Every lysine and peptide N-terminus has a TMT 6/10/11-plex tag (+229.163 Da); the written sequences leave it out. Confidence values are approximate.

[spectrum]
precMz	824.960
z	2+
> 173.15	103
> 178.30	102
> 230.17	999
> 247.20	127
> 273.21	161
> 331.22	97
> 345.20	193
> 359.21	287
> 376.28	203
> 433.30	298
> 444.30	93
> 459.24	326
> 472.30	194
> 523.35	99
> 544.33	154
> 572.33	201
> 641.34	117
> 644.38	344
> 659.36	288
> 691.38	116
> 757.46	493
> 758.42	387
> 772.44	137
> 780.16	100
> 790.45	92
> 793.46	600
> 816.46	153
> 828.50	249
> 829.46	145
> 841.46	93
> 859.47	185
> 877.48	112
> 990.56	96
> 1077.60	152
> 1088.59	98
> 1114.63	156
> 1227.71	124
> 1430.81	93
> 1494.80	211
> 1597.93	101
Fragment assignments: {"376.28": "y1", "433.30": "y2", "691.38": "y4", "790.45": "y5", "877.48": "y6", "990.56": "y7", "1077.60": "y8", "345.20": "b1", "459.24": "b2", "572.33": "b3", "659.36": "b4", "772.44": "b5", "859.47": "b6", "641.34": "b4-H2O", "841.46": "b6-H2O", "544.33": "a3", "230.17": "whole tag"}
Suggested sequence: DNISISVEEGK
Estimated confidence: very strong, 99%
PTMs: only the fixed ones
Share of listed intensity explained: 45%
Bonds covered: 9 of 10
Protein: Bifunctional glutamate/proline--tRNA ligase (EPRS1, A0A8P0SFT2)
Protein positions: 26-36
Observed mass: 1647.905 Da
Stretches of unproven order: none

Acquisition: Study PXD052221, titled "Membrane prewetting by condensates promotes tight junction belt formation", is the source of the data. The material is from Canis lupus familiaris. Conditions of this sample: strain: MDCK-II. Cleavage enzyme: trypsin. Analysis was carried out on Orbitrap Fusion Lumos.